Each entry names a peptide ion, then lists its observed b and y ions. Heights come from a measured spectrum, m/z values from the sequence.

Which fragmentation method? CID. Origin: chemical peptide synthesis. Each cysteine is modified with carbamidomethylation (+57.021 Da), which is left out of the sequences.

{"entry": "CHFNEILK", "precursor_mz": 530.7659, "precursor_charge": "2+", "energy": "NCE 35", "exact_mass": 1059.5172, "mz": [763.435,298.097,914.419,450.751,616.366,801.335,445.165,260.197,373.281,688.251,502.324,280.108,559.208,251.665,900.494,401.171,344.629,457.713], "intensity": [100.00,48.54,30.10,29.91,25.59,23.56,12.15,10.97,10.81,9.98,4.71,3.50,2.41,1.82,1.82,1.00,0.54,0.46], "ion": ["y6","b2","b7","y7(2+)","y5","b6","b3","y2","y3","b5","y4","b4(2+)","b4","y4(2+)","y7","b6(2+)","b5(2+)","b7(2+)"]}

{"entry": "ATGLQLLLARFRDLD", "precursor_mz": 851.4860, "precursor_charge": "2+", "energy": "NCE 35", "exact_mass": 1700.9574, "mz": [728.425,784.967,1472.858,670.912,680.391,821.426,765.444,736.933,1037.647,665.325,810.508,697.424,584.340,815.967,1184.715,518.257,1118.632,1005.548,471.256,616.362,892.464,343.198,1231.716,519.327,881.545,592.861,1359.774,503.277,1455.843,362.156,1529.880,247.129,1340.816], "intensity": [100.00,20.61,11.18,8.00,6.10,3.31,3.01,2.95,2.67,2.63,1.32,1.18,1.08,1.08,1.08,0.83,0.74,0.71,0.63,0.54,0.53,0.51,0.36,0.26,0.21,0.20,0.20,0.14,0.09,0.07,0.04,0.03,0.03], "ion": ["b13(2+)","b14(2+)","y12","b12(2+)","y11(2+)","y6","y13(2+)","y12(2+)","b10","y5","b8","b7","b6","y14(2+)","b11","y4","y9","y8","b5","y10(2+)","y7","b4","y10","b10(2+)","b9","b11(2+)","y11","y8(2+)","b13","y3","y13","y2","b12"]}

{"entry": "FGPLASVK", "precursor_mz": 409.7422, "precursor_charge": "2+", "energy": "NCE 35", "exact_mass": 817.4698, "mz": [307.697,614.387,205.097,671.409,404.250,517.334,672.372,333.213,486.271,336.208,302.150,147.113,246.181,573.303,415.234,259.171], "intensity": [100.00,32.47,12.73,11.46,4.63,3.73,3.28,3.10,2.71,1.81,1.21,1.03,0.73,0.59,0.14,0.07], "ion": ["y6(2+)","y6","b2","y7","y4","y5","b7","y3","b5","y7(2+)","b3","y1","y2","b6","b4","y5(2+)"]}

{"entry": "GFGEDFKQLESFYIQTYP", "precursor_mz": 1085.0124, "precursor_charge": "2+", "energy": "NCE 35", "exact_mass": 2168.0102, "mz": [1151.537,945.949,1661.785,1385.637,1548.701,1022.494,954.457,895.425,1238.569,889.935,909.410,781.352,1789.843,506.188,653.257,1056.502,1890.891,931.456,508.240,1663.837,621.324,831.396,982.967,1516.768,774.854,784.388,693.322,380.182,758.888,1260.615,1147.531,1388.673,576.272,1778.864,1907.906,391.161,619.788], "intensity": [100.00,87.99,85.99,83.15,62.01,56.64,47.58,41.36,38.13,29.05,25.88,25.51,24.45,23.95,23.60,18.93,17.85,17.30,16.00,15.08,12.27,12.01,11.10,10.85,9.12,8.28,5.99,5.52,5.16,4.79,4.34,4.17,3.85,3.85,3.78,3.70,3.41], "ion": ["b10","b16(2+)","b14","b12","b13","b9","y15(2+)","b15(2+)","b11","y14(2+)","b8","b7","b15","b5","b6","y17(2+)","b16","y7","y4","y13","y5","b14(2+)","y16(2+)","y12","b13(2+)","y6","b12(2+)","y3","y12(2+)","y10","y9","y11","b10(2+)","y14","y15","b4","b11(2+)"]}

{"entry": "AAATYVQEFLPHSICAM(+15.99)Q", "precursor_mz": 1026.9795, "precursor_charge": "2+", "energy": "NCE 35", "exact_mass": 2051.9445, "mz": [959.407,1072.491,1094.552,981.468,1219.560,1528.779,1348.602,1476.661,953.945,1759.847,862.355,834.399,1688.810,525.180,1575.729,880.427,991.461,705.357,577.298,869.900,365.149,478.230,725.296,1328.663,1415.695,1738.793,638.264,294.112,738.834,788.368,1191.604,764.893,844.909,315.166,1906.883,674.805,708.351,610.284,1839.840,1910.878], "intensity": [100.00,30.22,30.00,16.15,14.60,10.72,9.63,8.94,8.81,6.11,5.67,5.63,5.09,5.02,4.71,3.30,2.66,2.49,2.38,2.30,1.61,1.51,1.33,1.21,1.14,1.02,0.91,0.83,0.69,0.65,0.63,0.53,0.45,0.43,0.36,0.33,0.27,0.05,0.05,0.04], "ion": ["y8","y9","b10","b9","y10","b14","y11","y12","b17(2+)","b16","y7","b8","b15","y4","y13","b16(2+)","y17(2+)","b7","b6","y14(2+)","y3","b5","y6","b12","b13","y14","y5","y2","y12(2+)","y13(2+)","b11","b14(2+)","b15(2+)","b4","b17","y11(2+)","b13(2+)","y10(2+)","y15","y16"]}

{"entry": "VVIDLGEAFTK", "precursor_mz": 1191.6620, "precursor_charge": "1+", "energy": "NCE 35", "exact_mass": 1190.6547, "mz": [765.414,466.266,652.330,880.441,797.440,993.525,726.403,944.509,595.309,1045.556,395.229,540.339,427.255,597.361,1092.594], "intensity": [100.00,33.91,33.08,32.15,26.54,23.90,12.87,12.66,11.93,6.81,6.81,6.60,6.12,4.18,2.21], "ion": ["y7","y4","y6","y8","b8","y9","b7","b9","y5","b10","y3","b5","b4","b6","y10"]}

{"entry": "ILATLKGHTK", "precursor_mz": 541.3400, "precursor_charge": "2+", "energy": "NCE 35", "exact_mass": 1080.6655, "mz": [428.256,855.505,484.798,442.241,784.468,227.175,570.336,683.420,834.520,468.287,512.344,935.567,399.260,248.160,392.737,298.213,385.219,640.439,697.461,968.589,417.763,342.214,349.234,285.672,320.723], "intensity": [100.00,88.43,67.58,34.38,33.64,33.01,31.54,25.12,20.69,19.98,16.15,13.54,12.59,12.07,9.86,9.11,3.92,3.40,3.14,2.78,2.38,0.99,0.55,0.40,0.16], "ion": ["y8(2+)","y8","y9(2+)","y4","y7","b2","y5","y6","b8","b9(2+)","b5","b9","b4","y2","y7(2+)","b3","y3","b6","b7","y9","b8(2+)","y6(2+)","b7(2+)","y5(2+)","b6(2+)"]}

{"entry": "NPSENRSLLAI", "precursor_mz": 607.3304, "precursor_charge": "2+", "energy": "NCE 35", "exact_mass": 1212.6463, "mz": [541.783,550.309,506.265,542.221,1011.522,898.438,449.723,915.526,786.483,203.139,501.783,1082.559,458.267,428.178,1002.558,429.307,316.223,785.354,516.339,698.322,672.440,212.103,1099.611,299.135,393.745,393.180], "intensity": [100.00,44.87,44.21,30.49,20.30,16.22,13.46,10.67,8.07,7.98,7.64,7.06,6.08,5.65,4.74,4.55,4.51,4.00,3.82,3.10,3.08,2.32,1.62,1.47,1.39,0.80], "ion": ["b10(2+)","y10(2+)","b9(2+)","b5","b9","b8","b8(2+)","y8","y7","y2","y9(2+)","b10","y8(2+)","b4","y9","y4","y3","b7","y5","b6","y6","b2","y10","b3","y7(2+)","b7(2+)"]}

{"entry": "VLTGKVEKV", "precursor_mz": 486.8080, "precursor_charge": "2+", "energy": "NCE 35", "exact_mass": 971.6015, "mz": [760.456,437.274,380.732,213.160,428.269,659.409,727.435,314.207,873.540,474.292,246.181,855.530,598.392,602.387,375.224,499.324,301.697,330.208,299.700,364.221,250.166], "intensity": [100.00,58.45,54.10,27.15,21.20,16.00,11.20,6.57,6.00,5.91,5.90,5.66,3.99,2.98,2.64,1.12,0.96,0.82,0.55,0.38,0.02], "ion": ["y7","y8(2+)","y7(2+)","b2","b8(2+)","y6","b7","b3","y8","y4","y2","b8","b6","y5","y3","b5","y5(2+)","y6(2+)","b6(2+)","b7(2+)","b5(2+)"]}

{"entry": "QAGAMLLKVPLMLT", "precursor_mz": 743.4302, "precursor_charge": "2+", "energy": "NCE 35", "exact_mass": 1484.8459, "mz": [683.901,574.327,912.534,627.359,685.370,914.574,801.490,1027.658,673.395,1253.711,572.286,1158.699,1122.670,813.465,1286.757,459.202,561.839,364.190,233.150,643.882,328.162,1009.586,1229.736,505.297,514.333,679.401,579.853,257.124,477.274,615.372,457.791,401.249,1357.795,407.236,1366.795], "intensity": [100.00,62.21,61.57,39.45,30.79,27.34,26.10,16.21,13.65,13.23,11.82,9.20,8.64,8.52,4.50,4.33,3.87,2.81,2.75,2.70,2.63,2.26,1.31,0.82,0.66,0.62,0.54,0.49,0.47,0.36,0.29,0.13,0.13,0.08,0.08], "ion": ["b13(2+)","y5","b9","b12(2+)","b7","y8","y7","y9","y6","b12","b6","y10","b11","b8","y12","b5","b11(2+)","y3","y2","y12(2+)","b4","b10","y11","b10(2+)","y9(2+)","y13(2+)","y10(2+)","b3","y4","y11(2+)","y8(2+)","y7(2+)","y13","b8(2+)","b13"]}